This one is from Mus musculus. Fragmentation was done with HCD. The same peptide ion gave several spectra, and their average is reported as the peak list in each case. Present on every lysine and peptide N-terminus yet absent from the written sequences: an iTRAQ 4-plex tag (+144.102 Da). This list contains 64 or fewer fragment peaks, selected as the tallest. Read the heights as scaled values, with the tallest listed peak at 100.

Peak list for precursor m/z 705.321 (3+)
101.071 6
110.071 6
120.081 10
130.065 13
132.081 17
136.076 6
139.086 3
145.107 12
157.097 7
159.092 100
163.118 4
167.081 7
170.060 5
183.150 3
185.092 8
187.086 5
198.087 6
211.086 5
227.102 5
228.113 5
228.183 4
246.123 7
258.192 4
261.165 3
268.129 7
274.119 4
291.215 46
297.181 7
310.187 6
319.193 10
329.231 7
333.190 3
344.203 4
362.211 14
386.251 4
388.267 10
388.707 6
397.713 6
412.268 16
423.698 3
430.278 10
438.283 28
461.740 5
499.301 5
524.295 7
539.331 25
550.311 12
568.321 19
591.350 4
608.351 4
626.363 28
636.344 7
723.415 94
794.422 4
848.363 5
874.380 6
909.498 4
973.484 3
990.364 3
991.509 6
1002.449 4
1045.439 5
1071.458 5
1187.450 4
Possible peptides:
  LATS[+79.9663]S[+79.9663]PEQSWPSTFK (good)
  LAT[+79.9663]SS[+79.9663]PEQSWPSTFK (speculative)
The peaks do not settle the modification site.
PTMs: phosphorylation on S4 and phosphorylation on S5; Molecular formula: C83[13C]6H138N20[15N]2O33P2; Calculated monoisotopic mass: 2112.9414 Da; Matched intensity: 66%; Bond coverage: 10 of 14; Protein: Protein PML (Pml, Q60953); Protein's organism: Mus musculus
Peak identities for the leading candidate:
y1 291.22
y2 438.28
y3 539.33
y4 626.36
y5 723.42
y5²⁺ 362.21
y6 909.50
b1 258.19
b2 329.23
b3 430.28
b7 990.36
y3-H2O²⁺ 261.17
y4-H2O 608.35
b3-H2O 412.27
b4-H3PO4 499.30
b9-H2O 1187.45
int. PS-CO 157.10
int. PS-H2O 167.08
int. PS 185.09
int. PE 227.10
int. SW-CO 246.12
int. SW 274.12
imm Q 101.07
imm F 120.08
imm W 159.09
intact tag 145.11